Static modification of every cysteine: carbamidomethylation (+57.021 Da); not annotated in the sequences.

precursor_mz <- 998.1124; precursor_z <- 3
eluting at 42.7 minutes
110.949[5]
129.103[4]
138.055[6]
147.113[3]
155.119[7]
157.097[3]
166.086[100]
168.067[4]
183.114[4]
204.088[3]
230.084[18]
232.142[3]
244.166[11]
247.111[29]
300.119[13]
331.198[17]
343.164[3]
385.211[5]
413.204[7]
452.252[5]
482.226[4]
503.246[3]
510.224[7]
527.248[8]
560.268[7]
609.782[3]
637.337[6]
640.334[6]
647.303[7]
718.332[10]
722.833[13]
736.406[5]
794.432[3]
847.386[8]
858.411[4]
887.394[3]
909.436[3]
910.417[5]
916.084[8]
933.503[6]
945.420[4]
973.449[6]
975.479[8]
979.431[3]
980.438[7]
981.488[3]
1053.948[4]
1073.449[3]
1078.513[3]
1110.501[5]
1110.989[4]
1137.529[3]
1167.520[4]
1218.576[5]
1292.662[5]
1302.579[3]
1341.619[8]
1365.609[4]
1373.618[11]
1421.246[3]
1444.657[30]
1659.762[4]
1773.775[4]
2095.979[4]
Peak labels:
  147.113 y1 +K
  244.166 y2 +P
  331.198 y3 +S
  503.246 y5 +GD
  560.268 y6 +G
  647.303 y7 +S
  718.332 y8 +A
  847.386 y9 +E
  975.479 y10 +K
  1218.576 y12 +NE
  609.782 y12^2
  1444.657 y14 +PE
  722.833 y14^2
  1659.762 y16 +SQ
  1773.775 y17 +N
  887.394 y17^2
  980.438 y19^2 +AD
  1053.948 y20^2 +M[+15.9949]
  1110.501 y21^2 +L
  1167.520 y22^2 +N
  1373.618 y26^2
  916.084 y26^3
  247.111 b2 +VM[+15.9949]
  129.103 y1-18
  157.097 y3-18^2
  1341.619 y26-64^2
  183.114 b2-64
  482.226 b5-64
  300.119 int PSD
  343.164 int DLN
  413.204 int PSDL
  527.248 int PSDLN
  640.334 int PSDLNL
Leading candidate: VM[+15.9949]PSDLNLM[+15.9949]ADNSQPENEKEASGGDSPK (0.99)
Precursor mass error: +2.7 ppm; Bonds covered: 18 of 27; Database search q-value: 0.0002; Protein: Forkhead box protein K2 (FOXK2, Q01167); Protein positions: 227-254; Observed mass: 2991.315 Da; Order not shown by the fragments: V1-M2, P3-L6, A10-D11, S13-Q14, P15-E16, N17-E18, G24-D25

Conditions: The biological source of the sample is Homo sapiens. Experimental condition: strain: VCaP; material: prostate cancer cell line. Proteolysis was carried out with trypsin. Fragment spectra were generated by HCD and measured on Q Exactive Plus.